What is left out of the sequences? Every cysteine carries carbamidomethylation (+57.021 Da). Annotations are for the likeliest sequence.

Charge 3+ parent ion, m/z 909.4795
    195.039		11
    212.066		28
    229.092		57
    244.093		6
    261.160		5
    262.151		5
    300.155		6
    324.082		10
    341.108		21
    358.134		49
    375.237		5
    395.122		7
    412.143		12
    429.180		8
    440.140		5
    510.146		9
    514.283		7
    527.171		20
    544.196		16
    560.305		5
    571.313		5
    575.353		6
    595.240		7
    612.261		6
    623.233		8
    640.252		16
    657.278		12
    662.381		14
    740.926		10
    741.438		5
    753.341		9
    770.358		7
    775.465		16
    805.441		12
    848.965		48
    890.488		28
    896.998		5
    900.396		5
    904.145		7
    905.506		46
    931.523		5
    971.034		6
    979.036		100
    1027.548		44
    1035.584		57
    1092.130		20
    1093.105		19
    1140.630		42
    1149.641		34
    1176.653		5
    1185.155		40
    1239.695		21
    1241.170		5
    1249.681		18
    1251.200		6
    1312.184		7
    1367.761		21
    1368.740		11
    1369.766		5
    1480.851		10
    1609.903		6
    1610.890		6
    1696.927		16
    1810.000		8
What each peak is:
y2 262.151
y3 375.237
y5 575.353
y6 662.381
y7 775.465
y8 890.488
y9 1027.548
y9++ 514.283
y10 1140.630
y11 1239.695
y12 1367.761
y13 1480.851
y13++ 740.926
y14 1609.903
y14++ 805.441
y15 1696.927
y15++ 848.965
y16 1810.000
y16++ 905.506
y17++ 979.036
y18++ 1035.584
y19++ 1092.130
y20++ 1149.641
y21++ 1185.155
y22++ 1249.681
b2 229.092
b3 358.134
b4 429.180
b5 544.196
b6 657.278
b7 770.358
y16-NH3++ 896.998
y21-NH3++ 1176.653
y22-NH3++ 1241.170
b2-NH3 212.066
b3-NH3 341.108
b4-NH3 412.143
b5-NH3 527.171
b6-NH3 640.252
b7-NH3 753.341
b8-NH3 900.396
int NE 244.093
int LF 261.160
int ADL 300.155
Putative peptide: NNEADLLFLSELQVLHDISSLLSR
Chance of being right: 99%
PTMs: none; Formula: C120H196N32O40; Calculated monoisotopic mass: 2725.4287 Da; Mass error: -4.4 ppm; Explained intensity: 86%; Order not fixed by the main ion series: S20-L21, S23-R24

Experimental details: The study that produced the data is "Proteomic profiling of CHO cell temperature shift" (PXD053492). The sample was sourced from Cricetulus griseus. Sample details: strain: CHO-K1 (monoclonal antibody producing); material: cells; medium: SFM-II; treatment: temperature shift to 31 °C. Protease for the digest: trypsin. Acquired on Orbitrap Eclipse with HCD.